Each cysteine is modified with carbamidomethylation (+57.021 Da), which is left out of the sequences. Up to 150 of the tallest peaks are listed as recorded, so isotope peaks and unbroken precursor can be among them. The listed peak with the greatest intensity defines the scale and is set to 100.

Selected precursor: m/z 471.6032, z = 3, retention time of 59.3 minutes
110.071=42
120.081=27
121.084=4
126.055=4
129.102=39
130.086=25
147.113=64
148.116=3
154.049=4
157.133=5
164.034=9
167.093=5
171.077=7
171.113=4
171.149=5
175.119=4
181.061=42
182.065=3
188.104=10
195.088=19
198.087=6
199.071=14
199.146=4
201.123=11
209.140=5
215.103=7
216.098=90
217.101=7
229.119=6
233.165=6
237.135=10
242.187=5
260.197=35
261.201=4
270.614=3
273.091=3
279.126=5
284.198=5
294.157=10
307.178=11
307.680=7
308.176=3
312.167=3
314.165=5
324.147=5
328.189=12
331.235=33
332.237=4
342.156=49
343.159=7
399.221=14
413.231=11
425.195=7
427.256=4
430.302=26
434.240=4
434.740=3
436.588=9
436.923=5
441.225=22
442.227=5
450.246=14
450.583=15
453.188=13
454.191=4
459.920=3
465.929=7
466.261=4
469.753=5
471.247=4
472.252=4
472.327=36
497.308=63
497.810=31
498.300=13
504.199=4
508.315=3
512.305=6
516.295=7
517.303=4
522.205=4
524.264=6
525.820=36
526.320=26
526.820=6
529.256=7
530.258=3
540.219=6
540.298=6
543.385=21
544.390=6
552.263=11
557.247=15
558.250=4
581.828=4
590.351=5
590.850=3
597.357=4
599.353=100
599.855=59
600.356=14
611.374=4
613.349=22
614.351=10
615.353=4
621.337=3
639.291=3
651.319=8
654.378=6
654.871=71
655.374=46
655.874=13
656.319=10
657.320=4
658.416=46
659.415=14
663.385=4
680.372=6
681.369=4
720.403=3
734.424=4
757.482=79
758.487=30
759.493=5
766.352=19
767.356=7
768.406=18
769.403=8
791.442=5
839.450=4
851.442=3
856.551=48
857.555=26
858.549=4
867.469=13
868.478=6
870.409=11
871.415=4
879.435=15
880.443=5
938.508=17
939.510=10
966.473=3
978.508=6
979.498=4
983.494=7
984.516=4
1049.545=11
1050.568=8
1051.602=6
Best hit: SQFGHVVDIVALK
Conf.: 99%
Mods: none
Calculated mass: 1411.7823 Da
Precursor error: +3.8 ppm
Bonds covered: 12 of 12
From protein: U2 small nuclear ribonucleoprotein B'' (Snrpb2, Q9CQI7)
Neutral mass: 1411.788 Da
Residues the ladder does not order: none
Fragment ions:
110.071: Imm-H
120.081: Imm-F
121.084: Imm-F isotope
129.102: y1-H2O
130.086: y1-NH3
147.113: y1
148.116: y1 isotope
167.093: internal-GH-CO
171.113: internal-VA
171.149: internal-VV-CO
188.104: a2
195.088: internal-GH
198.087: b2-H2O
199.071: b2-NH3
199.146: internal-VV
201.123: internal-DI-CO
209.140: internal-HV-CO
215.103: internal-VD
216.098: b2
217.101: b2 isotope
229.119: internal-DI
237.135: internal-HV
242.187: y2-H2O
260.197: y2
261.201: y2 isotope
270.614: b5-NH3 2+
279.126: b5 2+
284.198: internal-IVA
294.157: internal-GHV
328.189: internal-VDI
331.235: y3
332.237: y3 isotope
342.156: internal-FGH
343.159: internal-FGH isotope
399.221: internal-DIVA
427.256: internal-VVDI
430.302: y4
441.225: internal-FGHV
442.227: internal-FGHV isotope
465.929: prec-NH3 3+
466.261: prec-NH3 3+ isotope
497.308: y9 2+
497.810: y9 2+ isotope
525.820: y10 2+
526.320: y10 2+ isotope
526.820: y10 2+ 2nd isotope
529.256: a5
530.258: a5 isotope
540.219: b5-NH3
543.385: y5
544.390: y5 isotope
557.247: b5
558.250: b5 isotope
590.351: y11-H2O 2+
590.850: y11-H2O 2+ isotope
599.353: y11 2+
599.855: y11 2+ isotope
600.356: y11 2+ 2nd isotope
639.291: b6-NH3
654.378: y12-H2O 2+
654.871: y12-NH3 2+
655.374: y12-NH3 2+ isotope
655.874: y12-NH3 2+ 2nd isotope
656.319: b6
657.320: b6 isotope
658.416: y6
659.415: y6 isotope
663.385: y12 2+
757.482: y7
758.487: y7 isotope
759.493: y7 2nd isotope
856.551: y8
857.555: y8 isotope
870.409: b8
871.415: b8 isotope
966.473: b9-NH3
983.494: b9

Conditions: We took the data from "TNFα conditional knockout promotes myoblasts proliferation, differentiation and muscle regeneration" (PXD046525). The specimen is from Mus musculus. Experimental condition: material: primary myoblasts; genotype: floxed control (Tnf flox); time: 2 days differentiation; extract: nuclear protein fraction. Proteolytic enzyme: trypsin. Measured on Orbitrap Exploris 480 (HCD).